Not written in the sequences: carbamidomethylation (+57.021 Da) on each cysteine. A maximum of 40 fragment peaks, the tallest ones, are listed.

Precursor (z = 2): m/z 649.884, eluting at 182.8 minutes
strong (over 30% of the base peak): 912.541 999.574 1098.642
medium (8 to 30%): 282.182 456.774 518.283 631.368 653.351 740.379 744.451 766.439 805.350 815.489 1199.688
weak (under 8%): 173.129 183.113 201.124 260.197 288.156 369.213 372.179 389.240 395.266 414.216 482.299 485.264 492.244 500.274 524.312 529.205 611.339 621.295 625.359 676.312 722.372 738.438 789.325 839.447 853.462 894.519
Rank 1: VTVSPALLEELK
Probability: 99%
Theoretical neutral mass: 1297.7493 Da | Neutral mass: 1297.753 Da | Order not shown by the fragments: L11-K12
Ion assignments:
- 173.129: a2
- 183.113: b2-H2O
- 201.124: b2
- 260.197: y2
- 282.182: b3-H2O
- 288.156: int(TVS)
- 369.213: b4-H2O
- 372.179: int(LEE)
- 389.240: y3
- 395.266: int(PALL)
- 456.774: y8++
- 485.264: int(LLEE)
- 500.274: y4-H2O
- 518.283: y4
- 524.312: int(PALLE)
- 631.368: y5
- 653.351: int(PALLEE)
- 744.451: y6
- 815.489: y7
- 912.541: y8
- 999.574: y9
- 1098.642: y10
- 1199.688: y11

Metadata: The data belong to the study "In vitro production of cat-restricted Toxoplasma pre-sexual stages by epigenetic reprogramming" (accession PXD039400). Species listed for the study: Homo sapiens and Toxoplasma gondii RH. Sample conditions: strain: RH AP2XII-1 mAID / AP2XI-2 mAID; material: infected human foreskin fibroblast cells; genotype: AP2XII-1 and AP2XI-2 conditional double knockdown (auxin-inducible degron); treatment: indole-3-acetic acid (AP2 depletion); time: 48 h; medium: DMEM with 10% fetal bovine serum. Peptides were produced with trypsin as the protease. The instrument in this experiment was Q Exactive HF.